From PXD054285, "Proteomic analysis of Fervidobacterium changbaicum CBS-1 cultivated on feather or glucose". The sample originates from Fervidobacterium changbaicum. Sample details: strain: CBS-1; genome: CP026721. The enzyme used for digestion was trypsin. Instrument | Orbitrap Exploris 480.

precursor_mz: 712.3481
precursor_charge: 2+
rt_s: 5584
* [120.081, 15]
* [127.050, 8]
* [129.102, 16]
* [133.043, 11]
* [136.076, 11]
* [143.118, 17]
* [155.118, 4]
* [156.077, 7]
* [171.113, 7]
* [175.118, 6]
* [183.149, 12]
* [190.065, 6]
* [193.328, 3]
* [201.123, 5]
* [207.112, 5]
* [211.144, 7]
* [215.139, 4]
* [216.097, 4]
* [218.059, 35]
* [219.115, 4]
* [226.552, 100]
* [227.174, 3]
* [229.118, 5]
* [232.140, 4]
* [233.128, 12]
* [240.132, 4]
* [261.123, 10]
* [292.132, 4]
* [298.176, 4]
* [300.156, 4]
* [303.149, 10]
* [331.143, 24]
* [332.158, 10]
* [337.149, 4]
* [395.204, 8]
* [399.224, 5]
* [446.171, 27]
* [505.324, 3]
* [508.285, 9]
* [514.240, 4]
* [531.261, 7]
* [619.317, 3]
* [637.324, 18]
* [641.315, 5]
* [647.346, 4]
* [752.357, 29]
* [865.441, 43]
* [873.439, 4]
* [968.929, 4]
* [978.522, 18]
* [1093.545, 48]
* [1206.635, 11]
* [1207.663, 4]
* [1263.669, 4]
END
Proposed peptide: C(cam)GIDIIDEIYGR [confident]
Molecular formula: C61H98N16O21S
Monoisotopic mass: 1422.6813 Da
Error: +0.2 ppm
Bond coverage: 11 of 11
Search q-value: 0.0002
Source protein: MBL fold metallo-hydrolase (CBS1_00610, A0ABX5QPN6)
Residues: 248-259
Species: Fervidobacterium changbaicum
Order not fixed by the main ion series: none
Assignments: 1093.55 y9, 865.44 y7, 218.06 b2, 752.36 y6, 446.17 b4, 331.14 b3, 978.52 y8, 637.32 y5, 143.12 internal-GI-CO, 136.08 Imm-Y, 1206.64 y10, 133.04 a1, 303.15 a3, 508.29 y4, 395.20 y3, 171.11 internal-GI, 190.07 a2, 175.12 y1, 201.12 internal-ID-CO, 399.22 internal-GIDI, 229.12 internal-ID, 1263.67 y11, 232.14 y2, 619.32 y5-H2O, 227.17 internal-II